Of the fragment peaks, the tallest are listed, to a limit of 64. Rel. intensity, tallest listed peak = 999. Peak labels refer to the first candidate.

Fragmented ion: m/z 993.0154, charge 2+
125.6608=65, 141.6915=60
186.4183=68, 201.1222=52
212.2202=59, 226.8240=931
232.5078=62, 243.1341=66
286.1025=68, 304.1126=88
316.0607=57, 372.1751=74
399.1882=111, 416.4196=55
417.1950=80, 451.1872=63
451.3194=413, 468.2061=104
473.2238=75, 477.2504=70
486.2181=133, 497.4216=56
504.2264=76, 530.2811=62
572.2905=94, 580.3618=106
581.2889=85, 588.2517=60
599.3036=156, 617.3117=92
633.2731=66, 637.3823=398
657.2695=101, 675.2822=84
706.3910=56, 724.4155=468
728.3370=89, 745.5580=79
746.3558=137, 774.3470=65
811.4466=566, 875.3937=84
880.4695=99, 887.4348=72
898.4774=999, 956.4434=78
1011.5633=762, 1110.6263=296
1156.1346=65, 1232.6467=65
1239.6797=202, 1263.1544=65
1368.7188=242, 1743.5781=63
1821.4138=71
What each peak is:
ion	m/z
y1	451.32
y2	580.36
y3	637.38
y4	724.42
y5	811.45
y6	898.48
y7	1011.56
y8	1110.63
y9	1239.68
y10	1368.72
b2	201.12
b5	504.23
b6	617.31
b7	746.36
b8	875.39
y6-H2O	880.47
b5-H2O	486.22
b6-H2O	599.30
internal LE	243.13
internal SDT-H2O	286.10
internal SDT	304.11
internal LEE	372.18
internal LSDT	417.20
internal TLEE	473.22
Match: SLSDTLEEVLSSSGEK(+304.21)
Confidence: 0.99
Competing matches: none in contention
Elemental formula: C77[13C]7H142N18[15N]2O34
Monoisotopic mass: 1984.0173 Da
Error: -0.5 ppm
Matched intensity: 65%
Bonds covered: 12 of 15
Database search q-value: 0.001
Residues the ladder does not order: S1-L2, S3-T5

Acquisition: The proteins underwent trypsin digestion. The instrument in this experiment was Orbitrap Fusion Lumos.